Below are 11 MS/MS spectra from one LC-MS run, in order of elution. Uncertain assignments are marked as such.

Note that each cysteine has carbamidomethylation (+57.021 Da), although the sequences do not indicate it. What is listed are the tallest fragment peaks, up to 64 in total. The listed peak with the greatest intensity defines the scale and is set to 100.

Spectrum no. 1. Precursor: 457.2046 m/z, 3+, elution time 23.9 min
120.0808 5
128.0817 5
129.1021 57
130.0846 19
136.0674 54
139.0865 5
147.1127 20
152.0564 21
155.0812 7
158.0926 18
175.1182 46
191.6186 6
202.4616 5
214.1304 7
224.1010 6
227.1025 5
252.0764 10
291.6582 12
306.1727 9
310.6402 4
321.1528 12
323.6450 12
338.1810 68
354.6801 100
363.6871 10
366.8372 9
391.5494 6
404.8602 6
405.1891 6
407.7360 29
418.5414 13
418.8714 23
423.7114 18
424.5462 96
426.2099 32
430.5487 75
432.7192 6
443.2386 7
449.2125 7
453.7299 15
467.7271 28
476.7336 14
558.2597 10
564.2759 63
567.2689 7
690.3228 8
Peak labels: {"175.1182": "y1 +R", "338.1810": "y2 +Y", "564.2759": "y4 +PE", "214.1304": "b2 +RG", "426.2099": "b4 +PD", "291.6582": "b5^2 +R", "158.0926": "y1-NH3", "321.1528": "y2-NH3", "449.2125": "y3-H2O", "690.3228": "y6-H3PO4", "423.7114": "y7-H3PO4^2", "558.2597": "y10-H3PO4^2", "354.6801": "b7-H3PO4^2", "467.7271": "b9-H3PO4^2", "424.5462": "prec-H3PO4^3", "155.0812": "internal-GP", "227.1025": "internal-PE"}
Likeliest peptide: RGPDRGS(+79.97)PEYR (prob. 0.98)
Monoisotopic mass: 1368.5936 Da
Explained intensity: 54%
Bond coverage: 6 of 10
Organism: Homo sapiens

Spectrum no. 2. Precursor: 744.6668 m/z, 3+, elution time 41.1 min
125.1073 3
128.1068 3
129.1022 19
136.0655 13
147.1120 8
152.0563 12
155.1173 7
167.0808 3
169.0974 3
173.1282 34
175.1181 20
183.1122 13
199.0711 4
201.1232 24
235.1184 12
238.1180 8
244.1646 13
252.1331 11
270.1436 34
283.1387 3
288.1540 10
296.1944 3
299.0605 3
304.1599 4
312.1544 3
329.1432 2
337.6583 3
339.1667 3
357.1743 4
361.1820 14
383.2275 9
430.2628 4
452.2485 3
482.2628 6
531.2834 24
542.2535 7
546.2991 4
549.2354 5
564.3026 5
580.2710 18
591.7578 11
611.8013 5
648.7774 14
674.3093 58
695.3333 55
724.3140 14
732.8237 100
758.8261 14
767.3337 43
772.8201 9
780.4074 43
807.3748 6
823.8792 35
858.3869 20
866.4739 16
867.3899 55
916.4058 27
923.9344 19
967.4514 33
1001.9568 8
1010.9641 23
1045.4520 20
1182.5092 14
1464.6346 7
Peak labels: {"175.1181": "y1 +R", "304.1599": "y2 +E", "361.1820": "y3 +G", "674.3093": "y6 +PSE", "337.6583": "y6^2", "916.4058": "y8 +NQ", "1045.4520": "y9 +E", "1182.5092": "y10 +H", "591.7578": "y10^2", "648.7774": "y11^2 +N", "1464.6346": "y13 +PA", "732.8237": "y13^2", "201.1232": "b2 +LS", "288.1540": "b3 +S", "329.1432": "y6-NH3^2", "724.3140": "y13-NH3^2", "767.3337": "y14-H3PO4^2", "823.8792": "y15-H3PO4^2", "867.3899": "y16-H3PO4^2", "923.9344": "y17-H3PO4^2", "967.4514": "y18-H3PO4^2", "1010.9641": "y19-H3PO4^2", "183.1122": "b2-H2O", "270.1436": "b3-H2O", "383.2275": "b4-H2O", "173.1282": "a2", "169.0974": "internal-PA", "283.1387": "internal-PAN", "549.2354": "internal-PANHE"}
Likeliest peptide: LSSLSLS(+79.97)PANHENQPSEGER (prob. 0.99)
Monoisotopic mass: 2230.9856 Da
Explained intensity: 63%
Bond coverage: 11 of 19
Organism: Homo sapiens

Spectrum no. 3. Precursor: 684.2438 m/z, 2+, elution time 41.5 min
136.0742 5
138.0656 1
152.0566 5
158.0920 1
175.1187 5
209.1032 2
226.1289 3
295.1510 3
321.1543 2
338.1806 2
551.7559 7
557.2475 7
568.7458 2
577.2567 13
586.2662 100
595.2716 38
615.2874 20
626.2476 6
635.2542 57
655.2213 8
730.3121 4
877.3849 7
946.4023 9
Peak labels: {"175.1187": "y1 +R", "338.1806": "y2 +Y", "615.2874": "y4 +YN", "730.3121": "y5 +D", "877.3849": "y6 +F", "158.0920": "y1-NH3", "321.1543": "y2-NH3", "946.4023": "y7-H3PO4", "551.7559": "y8-H3PO4^2", "226.1289": "b2-H3PO4", "655.2213": "b5-H3PO4", "635.2542": "prec-H3PO4^2", "136.0742": "imm Y"}
Likeliest peptide: S(+79.97)RS(+79.97)FDYNYR (prob. 0.99)
Monoisotopic mass: 1366.4744 Da
Explained intensity: 42%
Bond coverage: 5 of 8
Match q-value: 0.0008
Organism: Homo sapiens

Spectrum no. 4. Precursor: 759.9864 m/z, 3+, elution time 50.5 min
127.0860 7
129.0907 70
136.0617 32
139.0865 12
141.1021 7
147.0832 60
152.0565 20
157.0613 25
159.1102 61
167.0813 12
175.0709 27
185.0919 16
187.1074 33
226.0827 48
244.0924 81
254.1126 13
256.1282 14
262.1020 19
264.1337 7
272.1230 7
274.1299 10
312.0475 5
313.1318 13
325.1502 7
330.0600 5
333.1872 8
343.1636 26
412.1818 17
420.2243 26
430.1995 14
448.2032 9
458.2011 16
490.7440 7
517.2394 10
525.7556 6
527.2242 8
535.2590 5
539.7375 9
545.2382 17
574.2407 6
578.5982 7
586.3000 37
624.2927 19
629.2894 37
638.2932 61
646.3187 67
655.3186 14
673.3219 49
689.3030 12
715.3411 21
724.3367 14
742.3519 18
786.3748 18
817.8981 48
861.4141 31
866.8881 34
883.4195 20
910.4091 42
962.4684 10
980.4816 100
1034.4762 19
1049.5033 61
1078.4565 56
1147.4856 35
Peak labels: {"333.1872": "y2 +WK", "420.2243": "y3 +S", "646.3187": "y5 +PE", "1078.4565": "y9", "539.7375": "y9^2", "175.0709": "b2 +SS", "262.1020": "b3 +S", "448.2032": "b5 +VS", "629.2894": "y5-NH3", "715.3411": "y6-H3PO4", "786.3748": "y7-H3PO4", "883.4195": "y8-H3PO4", "980.4816": "y9-H3PO4", "490.7440": "y9-H3PO4^2", "1147.4856": "y10-H3PO4", "574.2407": "y10-H3PO4^2", "638.2932": "y11-H3PO4^2", "866.8881": "y15-H3PO4^2", "910.4091": "y16-H3PO4^2", "157.0613": "b2-H2O", "244.0924": "b3-H2O", "343.1636": "b4-H2O", "167.0813": "internal-SP-H2O", "185.0919": "internal-SP", "187.1074": "internal-SV", "254.1126": "internal-SPS-H2O", "272.1230": "internal-SPS", "458.2011": "internal-PSSW", "586.3000": "internal-PSSWK"}
Likeliest peptide: SSSVSPSSWKS(+79.97)PPAS(+79.97)PESWK (prob. 0.98)
Monoisotopic mass: 2276.9392 Da
Explained intensity: 53%
Bond coverage: 7 of 19
Organism: Homo sapiens

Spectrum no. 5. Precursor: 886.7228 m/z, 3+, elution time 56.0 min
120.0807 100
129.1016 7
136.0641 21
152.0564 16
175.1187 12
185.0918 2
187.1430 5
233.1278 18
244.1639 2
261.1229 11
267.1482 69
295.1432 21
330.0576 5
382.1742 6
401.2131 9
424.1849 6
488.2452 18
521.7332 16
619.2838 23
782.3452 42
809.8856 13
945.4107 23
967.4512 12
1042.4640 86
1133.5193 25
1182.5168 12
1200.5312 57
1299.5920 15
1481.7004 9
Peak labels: {"175.1187": "y1 +R", "401.2131": "y3 +PE", "488.2452": "y4 +S", "619.2838": "y5 +M", "782.3452": "y6 +Y", "945.4107": "y7 +Y", "1042.4640": "y8 +P", "521.7332": "y8^2", "1200.5312": "y10 +GT", "1299.5920": "y11 +V", "1182.5168": "y21^2", "295.1432": "b2 +FF", "382.1742": "b3 +S", "1481.7004": "y13-H3PO4", "809.8856": "y14-H3PO4^2", "1133.5193": "y21-H3PO4^2", "267.1482": "a2", "185.0918": "internal-SP", "233.1278": "internal-PY-CO", "261.1229": "internal-PY", "424.1849": "internal-PYY", "120.0807": "imm F"}
Likeliest peptide: FFSSETTAAHS(+79.97)LVGTPYYMSPER (prob. 0.95)
Monoisotopic mass: 2657.1509 Da
Explained intensity: 90%
Bond coverage: 11 of 22
Organism: Homo sapiens

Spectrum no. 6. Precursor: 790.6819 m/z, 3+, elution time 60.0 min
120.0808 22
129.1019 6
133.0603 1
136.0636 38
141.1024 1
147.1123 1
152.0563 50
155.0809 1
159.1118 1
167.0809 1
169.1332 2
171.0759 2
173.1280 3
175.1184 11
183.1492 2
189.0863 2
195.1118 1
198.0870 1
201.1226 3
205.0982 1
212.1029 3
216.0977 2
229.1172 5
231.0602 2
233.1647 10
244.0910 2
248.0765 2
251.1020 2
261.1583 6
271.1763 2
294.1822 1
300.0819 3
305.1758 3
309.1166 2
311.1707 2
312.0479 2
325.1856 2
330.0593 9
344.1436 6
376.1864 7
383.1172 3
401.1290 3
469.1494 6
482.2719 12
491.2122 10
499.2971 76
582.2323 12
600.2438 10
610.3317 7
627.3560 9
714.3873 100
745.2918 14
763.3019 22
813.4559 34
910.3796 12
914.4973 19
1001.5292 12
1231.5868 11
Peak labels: {"175.1184": "y1 +R", "499.2971": "y4 +PNL", "627.3560": "y5 +Q", "714.3873": "y6 +S", "813.4559": "y7 +V", "914.4973": "y8 +T", "1001.5292": "y9 +S", "1231.5868": "y11 +DD", "251.1020": "b2 +YS", "271.1763": "y2-NH3", "482.2719": "y4-NH3", "610.3317": "y5-NH3", "171.0759": "internal-ST-H2O", "173.1280": "internal-TV-CO", "189.0863": "internal-ST", "198.0870": "internal-SQ-H2O", "201.1226": "internal-TV", "212.1029": "internal-PN", "216.0977": "internal-SQ", "229.1172": "internal-LD", "231.0602": "internal-DD", "233.1647": "internal-IF-CO", "261.1583": "internal-IF", "325.1856": "internal-PNL", "344.1436": "internal-LDD", "376.1864": "internal-FLD", "491.2122": "internal-FLDD", "120.0808": "imm F"}
Likeliest peptide: YSSCS(+79.97)TIFLDDSTVSQPNLR (prob. 0.35); YSS(+79.97)CSTIFLDDSTVSQPNLR (prob. 0.25); YSSCST(+79.97)IFLDDSTVSQPNLR (prob. 0.25)
The peaks do not settle the modification site.
Organism: Homo sapiens

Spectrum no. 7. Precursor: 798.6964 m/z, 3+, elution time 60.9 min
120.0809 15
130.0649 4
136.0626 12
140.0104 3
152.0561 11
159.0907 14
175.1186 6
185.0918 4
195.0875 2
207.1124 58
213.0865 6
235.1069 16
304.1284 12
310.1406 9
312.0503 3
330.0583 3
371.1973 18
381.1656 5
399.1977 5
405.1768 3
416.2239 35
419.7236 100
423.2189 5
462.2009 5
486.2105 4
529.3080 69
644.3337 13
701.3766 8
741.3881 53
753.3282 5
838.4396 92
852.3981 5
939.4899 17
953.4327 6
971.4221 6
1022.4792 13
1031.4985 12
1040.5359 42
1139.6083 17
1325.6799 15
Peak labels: {"175.1186": "y1 +R", "416.2239": "y4 +PGS", "529.3080": "y5 +I", "644.3337": "y6 +D", "741.3881": "y7 +P", "371.1973": "y7^2", "838.4396": "y8 +P", "419.7236": "y8^2", "939.4899": "y9 +T", "1040.5359": "y10 +T", "1139.6083": "y11 +V", "1325.6799": "y12 +W", "235.1069": "b2 +SF", "399.1977": "y4-NH3", "1031.4985": "y20-H3PO4^2", "304.1284": "b3-H3PO4", "405.1768": "b4-H3PO4", "462.2009": "b5-H3PO4", "971.4221": "b10-H3PO4", "486.2105": "b10-H3PO4^2", "207.1124": "a2", "185.0918": "internal-PD-CO", "195.0875": "internal-GH", "213.0865": "internal-PD", "310.1406": "internal-PPD", "381.1656": "internal-GHW", "120.0809": "imm F", "159.0907": "imm W"}
Likeliest peptide: SFS(+79.97)TGSDLGHWVTTPPDIPGSR (prob. 0.65); SFSTGS(+79.97)DLGHWVTTPPDIPGSR (prob. 0.20); SFST(+79.97)GSDLGHWVTTPPDIPGSR (prob. 0.10)
The peaks do not settle the modification site.
Organism: Homo sapiens

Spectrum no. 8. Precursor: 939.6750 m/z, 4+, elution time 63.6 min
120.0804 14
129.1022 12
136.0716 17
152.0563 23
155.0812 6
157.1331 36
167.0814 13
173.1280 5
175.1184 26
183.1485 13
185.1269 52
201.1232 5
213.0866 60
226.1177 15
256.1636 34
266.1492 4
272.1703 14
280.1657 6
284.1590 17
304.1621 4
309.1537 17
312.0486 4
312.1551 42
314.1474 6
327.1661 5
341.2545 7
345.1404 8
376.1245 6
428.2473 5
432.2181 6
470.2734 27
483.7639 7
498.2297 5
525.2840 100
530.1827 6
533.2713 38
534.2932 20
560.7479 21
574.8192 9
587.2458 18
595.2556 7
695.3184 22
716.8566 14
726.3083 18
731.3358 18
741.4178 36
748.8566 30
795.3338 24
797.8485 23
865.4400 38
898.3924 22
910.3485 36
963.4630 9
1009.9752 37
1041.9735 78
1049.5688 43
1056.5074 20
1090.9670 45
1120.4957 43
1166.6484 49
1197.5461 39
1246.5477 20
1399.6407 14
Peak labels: {"175.1184": "y1 +R", "304.1621": "y2 +E", "432.2181": "y3 +Q", "533.2713": "y4 +T", "795.3338": "y6 +M(+15.99)D", "910.3485": "y7 +D", "1120.4957": "y9 +PI", "560.7479": "y9^2", "797.8485": "y13^2", "185.1269": "b2 +LA", "256.1636": "b3 +A", "741.4178": "b7", "483.7639": "b9^2 +PQ", "534.2932": "b10^2 +T", "1166.6484": "b11 +V", "731.3358": "y6-CH4SO", "595.2556": "y10-H3PO4^2", "1399.6407": "y12-H3PO4", "748.8566": "y13-H3PO4^2", "1090.9670": "y19-H3PO4^2", "1246.5477": "y22-H3PO4^2", "1049.5688": "b10-H2O", "525.2840": "b10-H2O^2", "574.8192": "b11-H2O^2", "157.1331": "a2", "173.1280": "internal-TV-CO", "201.1232": "internal-TV", "213.0866": "internal-PD", "226.1177": "internal-PQ", "266.1492": "internal-VPS-H2O", "284.1590": "internal-VPS", "309.1537": "internal-PQT-H2O", "312.1551": "internal-VPD", "327.1661": "internal-PQT", "345.1404": "internal-DTQ", "120.0804": "imm F"}
Likeliest peptide: LAALKDEPQTVPDVPSFGES(+79.97)PPLS(+79.97)PIDM(+15.99)DTQER (prob. 0.75); LAALKDEPQTVPDVPS(+79.97)FGESPPLS(+79.97)PIDM(+15.99)DTQER (prob. 0.20)
The peaks do not settle the modification site.
Organism: Homo sapiens

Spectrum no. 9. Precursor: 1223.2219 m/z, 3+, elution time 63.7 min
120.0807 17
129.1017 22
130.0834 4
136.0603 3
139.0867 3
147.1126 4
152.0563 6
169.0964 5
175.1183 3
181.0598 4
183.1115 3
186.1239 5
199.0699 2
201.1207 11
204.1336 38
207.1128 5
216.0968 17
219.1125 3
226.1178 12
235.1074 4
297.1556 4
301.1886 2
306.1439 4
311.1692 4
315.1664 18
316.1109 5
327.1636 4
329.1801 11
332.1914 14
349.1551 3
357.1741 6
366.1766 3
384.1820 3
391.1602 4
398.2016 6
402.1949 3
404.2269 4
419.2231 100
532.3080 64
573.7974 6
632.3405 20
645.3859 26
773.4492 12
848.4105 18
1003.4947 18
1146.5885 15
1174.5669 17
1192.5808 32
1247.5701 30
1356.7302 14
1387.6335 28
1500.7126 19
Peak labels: {"147.1126": "y1 +K", "204.1336": "y2 +G", "332.1914": "y3 +Q", "419.2231": "y4 +S", "532.3080": "y5 +L", "645.3859": "y6 +I", "773.4492": "y7 +Q", "1003.4947": "y9 +DD", "1247.5701": "y11 +DE", "404.2269": "b3 +KFQ", "632.3405": "b5 +DL", "848.4105": "b7 +SE", "1192.5808": "b11", "129.1017": "y1-H2O", "186.1239": "y2-H2O", "315.1664": "y3-NH3", "402.1949": "y4-NH3", "1387.6335": "y13-H3PO4", "1500.7126": "y14-H3PO4", "1174.5669": "b11-H2O", "183.1115": "internal-LS-H2O", "201.1207": "internal-LS", "207.1128": "internal-SF-CO", "216.0968": "internal-SQ", "219.1125": "internal-FA", "235.1074": "internal-SF", "306.1439": "internal-SFA", "311.1692": "internal-ISQ-H2O", "316.1109": "internal-AED", "329.1801": "internal-ISQ", "357.1741": "internal-QDL", "391.1602": "internal-FQD", "120.0807": "imm F"}
Likeliest peptide: KFQDLSEGSSISQLSFAEDIS(+79.97)ADEDDQILSQGK (prob. 0.85)
Monoisotopic mass: 3666.6462 Da
Explained intensity: 85%
Bond coverage: 13 of 32
Organism: Homo sapiens

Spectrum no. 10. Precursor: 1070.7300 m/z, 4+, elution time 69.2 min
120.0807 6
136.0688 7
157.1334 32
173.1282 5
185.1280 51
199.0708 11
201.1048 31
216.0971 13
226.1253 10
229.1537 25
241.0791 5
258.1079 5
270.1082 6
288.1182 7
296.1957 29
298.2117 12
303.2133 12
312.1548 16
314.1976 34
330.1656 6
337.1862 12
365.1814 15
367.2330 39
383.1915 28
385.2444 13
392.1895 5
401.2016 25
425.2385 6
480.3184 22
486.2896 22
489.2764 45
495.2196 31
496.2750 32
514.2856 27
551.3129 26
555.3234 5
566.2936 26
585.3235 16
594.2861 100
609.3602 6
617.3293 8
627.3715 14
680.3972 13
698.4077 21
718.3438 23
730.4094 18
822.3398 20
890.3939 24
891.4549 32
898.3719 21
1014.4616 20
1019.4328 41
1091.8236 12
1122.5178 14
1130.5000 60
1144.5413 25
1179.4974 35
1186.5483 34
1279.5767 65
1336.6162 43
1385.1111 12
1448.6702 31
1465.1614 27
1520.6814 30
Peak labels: {"303.2133": "y2 +RK", "489.2764": "y4 +GE", "718.3438": "y6 +ND", "890.3939": "y8 +GD", "1019.4328": "y9 +E", "185.1280": "b2 +LA", "401.2016": "b4 +ES", "514.2856": "b5 +L", "627.3715": "b6 +L", "698.4077": "b7 +A", "1179.4974": "y20-H3PO4^2", "383.1915": "b4-H2O", "496.2750": "b5-H2O", "609.3602": "b6-H2O", "680.3972": "b7-H2O", "157.1334": "a2", "486.2896": "a5", "270.1082": "internal-AES-H2O", "288.1182": "internal-AES", "298.2117": "internal-LLA", "312.1548": "internal-ESL-H2O", "330.1656": "internal-ESL", "385.2444": "internal-SLLA", "617.3293": "internal-PKDYL", "730.4094": "internal-PKDYLL"}
Likeliest peptide: LAESLLALSQQEELADLPKDYLLS(+79.97)ES(+79.97)EDEGDNDGERK (prob. 0.35); LAESLLALSQQEELADLPKDY(+79.97)LLS(+79.97)ESEDEGDNDGERK (prob. 0.30); LAESLLALSQQEELADLPKDY(+79.97)LLSES(+79.97)EDEGDNDGERK (prob. 0.20)
The peaks do not settle the modification site.
Organism: Homo sapiens

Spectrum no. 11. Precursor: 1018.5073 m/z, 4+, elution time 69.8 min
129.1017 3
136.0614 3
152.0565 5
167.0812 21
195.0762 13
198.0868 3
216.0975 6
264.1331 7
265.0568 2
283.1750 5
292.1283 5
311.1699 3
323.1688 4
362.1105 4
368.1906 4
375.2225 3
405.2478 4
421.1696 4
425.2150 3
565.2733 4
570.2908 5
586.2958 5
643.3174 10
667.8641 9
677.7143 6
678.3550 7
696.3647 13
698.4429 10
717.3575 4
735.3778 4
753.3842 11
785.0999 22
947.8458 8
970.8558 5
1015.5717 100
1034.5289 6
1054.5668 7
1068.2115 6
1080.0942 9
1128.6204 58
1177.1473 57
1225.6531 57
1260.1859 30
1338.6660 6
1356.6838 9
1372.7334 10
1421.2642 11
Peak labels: {"375.2225": "y3 +VEK", "698.4429": "y6 +PLL", "1015.5717": "y18^2", "1080.0942": "y19^2 +E", "1128.6204": "y20^2 +P", "1177.1473": "y21^2 +P", "785.0999": "y21^3", "1338.6660": "y39^3", "216.0975": "b3 +GGT", "129.1017": "y1-H2O", "1260.1859": "y23-H3PO4^2", "1372.7334": "y26-H3PO4^2", "1421.2642": "y27-H3PO4^2", "198.0868": "b3-H2O", "311.1699": "b4-H2O", "368.1906": "b5-H2O", "425.2150": "b6-H2O", "696.3647": "b9-H2O", "753.3842": "b10-H2O", "1034.5289": "b13-H3PO4", "1356.6838": "b17-H3PO4", "265.0568": "internal-PS(+79.97)", "323.1688": "internal-PPGA", "362.1105": "internal-PPS(+79.97)"}
Likeliest peptide: GGTLGGGTLGPPS(+79.97)PPGAPS(+79.97)PPEPGGEIELVFRPHPLLVEK (prob. 0.60); GGTLGGGT(+79.97)LGPPSPPGAPS(+79.97)PPEPGGEIELVFRPHPLLVEK (prob. 0.20); GGT(+79.97)LGGGTLGPPSPPGAPS(+79.97)PPEPGGEIELVFRPHPLLVEK (prob. 0.05)
The peaks do not settle the modification site.
Organism: Homo sapiens

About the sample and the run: Organism(s): Homo sapiens. Recorded for this sample: material: cancer cell line. Digestion protease: trypsin. Source instrument: Q Exactive Plus.